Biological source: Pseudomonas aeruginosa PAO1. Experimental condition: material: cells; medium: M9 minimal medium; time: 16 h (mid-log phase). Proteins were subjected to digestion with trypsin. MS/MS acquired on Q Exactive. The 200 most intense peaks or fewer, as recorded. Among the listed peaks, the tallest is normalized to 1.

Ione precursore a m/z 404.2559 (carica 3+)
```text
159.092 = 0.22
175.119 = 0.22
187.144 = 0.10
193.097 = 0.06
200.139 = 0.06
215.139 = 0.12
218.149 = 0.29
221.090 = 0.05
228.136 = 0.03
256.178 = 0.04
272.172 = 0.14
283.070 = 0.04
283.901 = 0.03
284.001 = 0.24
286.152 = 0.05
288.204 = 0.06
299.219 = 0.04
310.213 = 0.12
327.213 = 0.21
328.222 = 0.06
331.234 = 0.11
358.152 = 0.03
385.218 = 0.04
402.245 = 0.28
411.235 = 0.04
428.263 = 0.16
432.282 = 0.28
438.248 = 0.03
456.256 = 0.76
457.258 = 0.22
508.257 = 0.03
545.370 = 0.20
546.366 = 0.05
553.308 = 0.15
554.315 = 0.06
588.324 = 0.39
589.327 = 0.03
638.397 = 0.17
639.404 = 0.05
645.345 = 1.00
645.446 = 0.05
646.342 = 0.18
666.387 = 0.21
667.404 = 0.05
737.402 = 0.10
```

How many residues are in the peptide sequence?
Peptide length = 11 residues.

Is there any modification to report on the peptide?
The answer is no.

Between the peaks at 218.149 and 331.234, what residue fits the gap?
The match is leucine or isoleucine (L/I): gap 113.085, residue mass 113.084.

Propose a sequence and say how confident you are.
RVAEPLITLAK, secure

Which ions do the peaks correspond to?
200.14	y2-18
218.15	y2
256.18	b2
299.22	a3
310.21	internal LIT-18
327.21	b3
328.22	internal LIT
331.23	y3
428.26	a4
432.28	y4
438.25	b4-18
456.26	b4
457.26	b4 isotope
545.37	y5
553.31	b5
554.32	b5 isotope
638.40	a6
639.40	a6 isotope
666.39	b6

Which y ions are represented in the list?
y2, y3, y4 and y5.

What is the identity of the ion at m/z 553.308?
m/z 553.308 corresponds to b5, i.e. the first 5 residues (RVAEP), charge 1+.

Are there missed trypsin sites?
Cleavage was missed after R1, for a total of 1.